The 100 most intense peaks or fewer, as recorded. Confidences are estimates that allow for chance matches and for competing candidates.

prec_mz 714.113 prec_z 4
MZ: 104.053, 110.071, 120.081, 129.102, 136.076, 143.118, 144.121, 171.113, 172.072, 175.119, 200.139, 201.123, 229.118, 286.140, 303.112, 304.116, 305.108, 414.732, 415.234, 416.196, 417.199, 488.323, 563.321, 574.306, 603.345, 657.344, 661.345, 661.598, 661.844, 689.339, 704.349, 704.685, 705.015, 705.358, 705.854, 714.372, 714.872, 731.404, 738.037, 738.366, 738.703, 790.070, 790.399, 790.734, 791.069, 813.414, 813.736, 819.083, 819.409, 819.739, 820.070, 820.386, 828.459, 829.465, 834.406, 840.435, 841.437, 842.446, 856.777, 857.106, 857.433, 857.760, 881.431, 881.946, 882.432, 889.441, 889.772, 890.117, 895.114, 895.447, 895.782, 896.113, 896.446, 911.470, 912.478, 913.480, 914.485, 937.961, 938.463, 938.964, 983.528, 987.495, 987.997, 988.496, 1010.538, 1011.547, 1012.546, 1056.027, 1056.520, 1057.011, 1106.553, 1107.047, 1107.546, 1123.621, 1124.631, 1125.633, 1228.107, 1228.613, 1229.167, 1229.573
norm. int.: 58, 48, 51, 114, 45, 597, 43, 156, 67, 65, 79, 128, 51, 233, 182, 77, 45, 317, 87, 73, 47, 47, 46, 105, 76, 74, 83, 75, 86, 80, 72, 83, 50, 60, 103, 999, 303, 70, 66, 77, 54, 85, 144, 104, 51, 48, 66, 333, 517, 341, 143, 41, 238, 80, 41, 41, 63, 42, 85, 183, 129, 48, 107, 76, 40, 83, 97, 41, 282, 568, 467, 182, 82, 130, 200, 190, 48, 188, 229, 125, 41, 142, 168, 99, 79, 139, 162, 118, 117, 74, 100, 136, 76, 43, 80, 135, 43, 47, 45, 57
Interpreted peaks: [(175.119, "y1+ +R"), (574.306, "y4+ +YVH"), (689.339, "y5+ +D"), (1229.573, "y10+"), (881.431, "y14++"), (937.961, "y15++ +I"), (987.495, "y16++ +V"), (1056.027, "y17++ +H"), (704.349, "y17+++"), (1106.553, "y18++ +T"), (738.037, "y18+++"), (790.070, "y20+++ +GV"), (1228.107, "y21++ +S"), (819.083, "y21+++"), (856.777, "y22+++ +I"), (895.114, "y23+++ +D"), (171.113, "b2+ +GI"), (286.140, "b3+ +D"), (143.118, "a2+"), (110.071, "imm. H"), (136.076, "imm. Y"), (144.121, "a2+ 13C"), (704.685, "y17+++ 13C"), (705.015, "y17+++ 13C2"), (738.366, "y18+++ 13C"), (738.703, "y18+++ 13C2"), (790.399, "y20+++ 13C"), (790.734, "y20+++ 13C2"), (791.069, "y20+++ 13C3"), (857.106, "y22+++ 13C"), (857.433, "y22+++ 13C2"), (895.447, "y23+++ 13C"), (895.782, "y23+++ 13C2"), (896.113, "y23+++ 13C3"), (938.463, "y15++ 13C"), (938.964, "y15++ 13C2"), (987.997, "y16++ 13C"), (988.496, "y16++ 13C2"), (1056.520, "y17++ 13C"), (1107.047, "y18++ 13C"), (1107.546, "y18++ 13C2"), (1228.613, "y21++ 13C")]
Assignment: GIDISGVTHVINYRVPENAEDYVHR
Conf.: 99%
Molecular formula: C125H193N37O40 | Calculated mass: 2852.4206 Da | Share of listed intensity explained: 47% | Bonds covered: 13 of 24 | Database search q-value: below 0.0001 | Protein match: DEAD/DEAH box helicase domain protein (Amuc_2025, B2UP64) | Protein positions: 303-327 | Species: Akkermansia muciniphila | Observed mass: 2852.423 Da | Residues whose order the peaks leave open: G1-I2, G6-V7, N12-V15, P16-E20, Y22-H24
Further peaks fit a co-eluting peptide: NGMLVAQDFFRK, charge 2, m/z 713.37; its peaks: b2+ 172.072, b3+ 303.112, b4+ 416.196, y6+ 840.435, y7+ 911.470, y8+ 1010.538, y9+ 1123.621

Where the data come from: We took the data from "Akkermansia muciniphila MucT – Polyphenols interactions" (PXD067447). Material from Akkermansia muciniphila ATCC BAA-835 was analysed. The sample: strain: MucT (ATCC BAA-835); material: cells; medium: basal medium; treatment: vehicle control; time: 21 h. The digest was prepared with trypsin. MS instrument: Orbitrap Exploris 480 | fragmentation: HCD.